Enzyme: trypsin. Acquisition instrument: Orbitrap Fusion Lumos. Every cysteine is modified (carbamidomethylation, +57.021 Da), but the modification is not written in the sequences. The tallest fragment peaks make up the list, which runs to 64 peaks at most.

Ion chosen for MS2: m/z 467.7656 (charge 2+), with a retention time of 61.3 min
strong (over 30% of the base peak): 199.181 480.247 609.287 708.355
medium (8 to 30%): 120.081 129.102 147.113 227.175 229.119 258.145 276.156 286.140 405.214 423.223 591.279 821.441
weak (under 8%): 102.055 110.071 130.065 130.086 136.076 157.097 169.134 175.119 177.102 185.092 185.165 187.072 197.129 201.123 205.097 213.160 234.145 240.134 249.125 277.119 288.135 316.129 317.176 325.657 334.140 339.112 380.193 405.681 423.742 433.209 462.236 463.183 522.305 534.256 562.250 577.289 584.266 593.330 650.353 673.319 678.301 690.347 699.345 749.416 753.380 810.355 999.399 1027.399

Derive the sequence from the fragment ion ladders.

From precursor m/z 467.7656 and charge 2+, the neutral mass comes to 933.517 Da.

The y series is read from the C-terminus and starts from water plus a proton (19.018):
y1 147.113: +128.095 = K
y2 276.156: +129.043 = E
y3 423.223: +147.067 = F
y4 480.247: +57.024 = G
y5 609.287: +129.040 = E
y6 708.355: +99.068 = V
y7 821.441: +113.086 = L/I
The last y ion falls 113.08 short of MH+, which corresponds to L/I

The peptide IIVEGFEK is the match, with a theoretical mass of 933.517 Da. The ladders do not distinguish L from I.

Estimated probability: 99%
Peak annotations: {"102.055": "imm E", "120.081": "imm F", "129.102": "y1-H2O", "130.086": "y1-NH3", "147.113": "y1", "177.102": "int(GF-CO)", "185.165": "int(IV-CO)", "187.072": "int(EG)", "199.181": "a2", "201.123": "int(VE-CO)", "205.097": "int(GF)", "213.160": "int(IV)", "227.175": "b2", "229.119": "int(VE)", "249.125": "int(FE-CO)", "258.145": "y2-H2O", "276.156": "y2", "277.119": "int(FE)", "286.140": "int(VEG)", "316.129": "int(EGF-H2O)", "334.140": "int(EGF)", "405.214": "y3-H2O", "423.223": "y3", "433.209": "int(VEGF)", "462.236": "y4-H2O", "463.183": "int(EGFE)", "480.247": "y4", "591.279": "y5-H2O", "609.287": "y5", "690.347": "y6-H2O", "708.355": "y6", "821.441": "y7"}